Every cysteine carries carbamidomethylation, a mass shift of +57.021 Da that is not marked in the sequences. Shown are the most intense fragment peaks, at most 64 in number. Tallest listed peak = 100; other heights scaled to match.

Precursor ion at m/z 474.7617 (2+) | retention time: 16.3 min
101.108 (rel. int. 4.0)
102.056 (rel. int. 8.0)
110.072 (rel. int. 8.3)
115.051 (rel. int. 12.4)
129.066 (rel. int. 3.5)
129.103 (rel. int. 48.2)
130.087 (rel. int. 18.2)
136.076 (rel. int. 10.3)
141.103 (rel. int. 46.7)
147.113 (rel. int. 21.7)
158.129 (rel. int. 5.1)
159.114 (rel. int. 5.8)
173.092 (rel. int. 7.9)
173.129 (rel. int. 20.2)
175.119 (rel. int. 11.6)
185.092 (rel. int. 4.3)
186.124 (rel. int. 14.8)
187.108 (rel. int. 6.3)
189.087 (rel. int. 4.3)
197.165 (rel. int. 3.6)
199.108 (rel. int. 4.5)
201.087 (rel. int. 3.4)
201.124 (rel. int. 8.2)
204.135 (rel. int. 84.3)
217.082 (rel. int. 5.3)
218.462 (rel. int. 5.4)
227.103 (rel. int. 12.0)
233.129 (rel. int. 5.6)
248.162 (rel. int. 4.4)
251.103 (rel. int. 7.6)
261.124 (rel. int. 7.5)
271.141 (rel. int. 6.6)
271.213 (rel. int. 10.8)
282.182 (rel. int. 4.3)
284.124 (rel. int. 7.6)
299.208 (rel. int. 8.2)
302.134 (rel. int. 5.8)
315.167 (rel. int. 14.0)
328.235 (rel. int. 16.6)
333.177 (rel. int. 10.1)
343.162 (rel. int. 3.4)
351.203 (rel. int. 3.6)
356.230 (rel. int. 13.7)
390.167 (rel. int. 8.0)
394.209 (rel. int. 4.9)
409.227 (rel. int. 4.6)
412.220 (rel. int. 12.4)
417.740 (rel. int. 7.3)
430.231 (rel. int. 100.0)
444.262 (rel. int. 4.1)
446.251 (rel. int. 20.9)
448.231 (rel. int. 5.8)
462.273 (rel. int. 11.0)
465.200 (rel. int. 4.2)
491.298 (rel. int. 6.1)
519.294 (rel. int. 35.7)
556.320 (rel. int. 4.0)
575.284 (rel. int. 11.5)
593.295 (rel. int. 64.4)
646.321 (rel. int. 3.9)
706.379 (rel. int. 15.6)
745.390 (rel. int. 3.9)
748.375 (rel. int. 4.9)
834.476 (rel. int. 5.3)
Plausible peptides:
- K[+114.0429]LYPEGK (prob. 0.99)
PTMs: a diglycine remnant of ubiquitin on K1 | Elemental formula: C43H69N11O13 | Calculated monoisotopic mass: 947.5076 Da | Matched intensity: 66% | Backbone bonds with an ion: 6 of 6 | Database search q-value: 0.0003 | Taxon: Homo sapiens | Measured neutral mass: 947.509 Da
Peak identities: 101.108 immonium K | 102.056 immonium E | 129.103 y1-H2O | 130.087 y1-NH3 | 136.076 immonium Y | 147.113 y1 | 186.124 y2-H2O | 187.108 y2-NH3 | 199.108 internal PE-CO | 204.135 y2 | 227.103 internal PE | 233.129 internal YP-CO | 261.124 internal YP | 284.124 internal PEG | 315.167 y3-H2O | 328.235 a2 | 333.177 y3 | 356.230 b2 | 390.167 internal YPE | 412.220 y4-H2O | 430.231 y4 | 491.298 a3 | 519.294 b3 | 575.284 y5-H2O | 593.295 y5 | 706.379 y6 | 745.390 b5

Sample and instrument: The sample was prepared from Homo sapiens. Conditions of this sample: strain: U2OS; material: cells; treatment: MG132 (proteasome inhibitor); dose: 10 µM; time: 4 h; medium: DMEM with 10% fetal bovine serum; extract: diGly (K-ε-GG) antibody enrichment; fraction: pool P2. Enzyme: trypsin. Spectra from Q Exactive, fragmentation method HCD.